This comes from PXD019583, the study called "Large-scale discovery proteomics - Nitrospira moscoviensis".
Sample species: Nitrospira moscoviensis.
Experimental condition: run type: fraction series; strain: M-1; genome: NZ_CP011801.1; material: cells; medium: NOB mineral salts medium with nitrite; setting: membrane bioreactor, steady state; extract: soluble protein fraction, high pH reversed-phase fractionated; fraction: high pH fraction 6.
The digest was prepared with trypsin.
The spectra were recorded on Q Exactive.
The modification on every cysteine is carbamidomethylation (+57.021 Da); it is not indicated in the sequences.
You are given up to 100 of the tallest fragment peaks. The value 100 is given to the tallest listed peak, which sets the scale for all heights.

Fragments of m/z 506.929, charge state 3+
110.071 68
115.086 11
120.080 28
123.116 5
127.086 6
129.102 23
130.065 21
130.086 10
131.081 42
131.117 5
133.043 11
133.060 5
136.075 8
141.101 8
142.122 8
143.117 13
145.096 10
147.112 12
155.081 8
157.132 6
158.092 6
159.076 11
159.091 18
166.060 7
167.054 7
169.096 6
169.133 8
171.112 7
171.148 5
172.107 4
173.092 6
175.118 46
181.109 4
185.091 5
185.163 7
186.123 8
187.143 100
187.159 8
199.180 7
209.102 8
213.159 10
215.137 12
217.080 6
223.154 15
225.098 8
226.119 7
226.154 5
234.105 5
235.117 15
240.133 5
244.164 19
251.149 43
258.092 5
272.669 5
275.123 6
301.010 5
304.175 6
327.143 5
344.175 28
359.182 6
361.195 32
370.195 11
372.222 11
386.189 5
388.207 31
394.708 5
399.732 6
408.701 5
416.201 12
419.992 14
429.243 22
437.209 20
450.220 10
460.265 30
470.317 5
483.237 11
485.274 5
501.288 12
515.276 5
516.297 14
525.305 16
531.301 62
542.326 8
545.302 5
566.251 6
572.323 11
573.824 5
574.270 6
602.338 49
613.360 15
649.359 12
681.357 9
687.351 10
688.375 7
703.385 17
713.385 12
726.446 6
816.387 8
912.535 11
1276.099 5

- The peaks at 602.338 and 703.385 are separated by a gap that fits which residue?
  The interval measures 101.047 and matches threonine (T), residue mass 101.048.

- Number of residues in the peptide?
  13 residues long.

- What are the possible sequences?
  LHHLADETAAVWR, confident

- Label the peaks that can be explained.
  imm. H 110.071; y1-NH3 158.092; imm. W 159.091; y1 175.118; a2 223.154; b2 251.149; y2 361.195; b3-H2O 370.195; b3 388.207; b7^2+ 408.701; int HLAD 437.209; b8-H2O^2+ 450.220; y3 460.265; b4 501.288; y4 531.301; b5 572.323; y5 602.338; b6 687.351; y6 703.385
Looks chimeric with: TICPHSVIAIGPQK [z=3] - y1 147.112; b2 215.137; y3 372.222; y4 429.243; y5 542.326; y6 613.360; y7 726.446